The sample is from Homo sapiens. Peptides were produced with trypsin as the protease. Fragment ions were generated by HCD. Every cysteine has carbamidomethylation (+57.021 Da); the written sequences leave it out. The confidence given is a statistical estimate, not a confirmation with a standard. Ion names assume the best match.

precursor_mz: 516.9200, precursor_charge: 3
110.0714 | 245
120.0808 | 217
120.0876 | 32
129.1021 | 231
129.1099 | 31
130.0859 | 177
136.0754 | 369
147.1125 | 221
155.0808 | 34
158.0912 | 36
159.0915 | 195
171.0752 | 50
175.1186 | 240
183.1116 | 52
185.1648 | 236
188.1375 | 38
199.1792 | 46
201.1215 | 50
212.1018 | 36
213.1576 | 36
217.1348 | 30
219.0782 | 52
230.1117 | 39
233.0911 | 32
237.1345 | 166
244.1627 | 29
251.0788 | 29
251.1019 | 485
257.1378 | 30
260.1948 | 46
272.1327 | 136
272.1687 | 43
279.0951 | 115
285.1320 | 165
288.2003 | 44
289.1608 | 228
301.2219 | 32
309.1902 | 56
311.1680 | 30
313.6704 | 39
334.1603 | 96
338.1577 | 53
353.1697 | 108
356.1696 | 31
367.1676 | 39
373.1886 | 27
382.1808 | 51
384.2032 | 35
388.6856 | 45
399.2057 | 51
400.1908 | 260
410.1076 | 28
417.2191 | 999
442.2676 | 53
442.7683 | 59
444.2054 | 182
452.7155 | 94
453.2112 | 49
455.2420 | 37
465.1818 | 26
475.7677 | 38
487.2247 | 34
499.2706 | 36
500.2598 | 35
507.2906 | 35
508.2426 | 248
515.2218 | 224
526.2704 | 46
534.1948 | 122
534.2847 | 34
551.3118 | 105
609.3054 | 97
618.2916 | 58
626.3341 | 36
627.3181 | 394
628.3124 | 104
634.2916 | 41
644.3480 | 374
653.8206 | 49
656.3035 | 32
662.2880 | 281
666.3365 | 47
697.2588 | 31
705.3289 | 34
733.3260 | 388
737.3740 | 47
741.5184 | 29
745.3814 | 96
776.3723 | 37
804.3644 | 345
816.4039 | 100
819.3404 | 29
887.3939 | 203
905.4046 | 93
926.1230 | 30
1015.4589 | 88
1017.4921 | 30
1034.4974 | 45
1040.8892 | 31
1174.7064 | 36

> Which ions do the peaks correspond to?
110.07: immonium H | 120.08: immonium F | 136.08: immonium Y | 158.09: y1-NH3+ | 175.12: y1+ | 212.10: int TQ-H2O | 230.11: int TQ | 237.13: int VH | 251.10: a2+ | 257.14: int HF-CO | 272.13: y2-NH3+ | 279.10: b2+ | 285.13: int HF | 289.16: y2+ | 356.17: int HFA | 367.17: b6++ | 384.20: int VHF | 399.21: y3-H2O+ | 400.19: y3-NH3+ | 417.22: y3+ | 444.21: b8-H2O++ | 453.21: b8++ | 455.24: int VHFA | 487.22: a4+ | 515.22: b4+ | 627.32: y5-NH3+ | 634.29: a5+ | 644.35: y5+ | 662.29: b5+ | 705.33: a6+ | 733.33: b6+ | 745.38: y6+ | 776.37: a7+ | 804.36: b7+ | 887.39: b8-H2O+ | 905.40: b8+ | 1015.46: b9-H2O+

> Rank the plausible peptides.
  N[Deamidated]YVHFAATQVQNR [0.99]

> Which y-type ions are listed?
y1, y2, y3, y5 and y6.

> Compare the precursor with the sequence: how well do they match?
Calc. m/z 516.9233, error -6.4 ppm.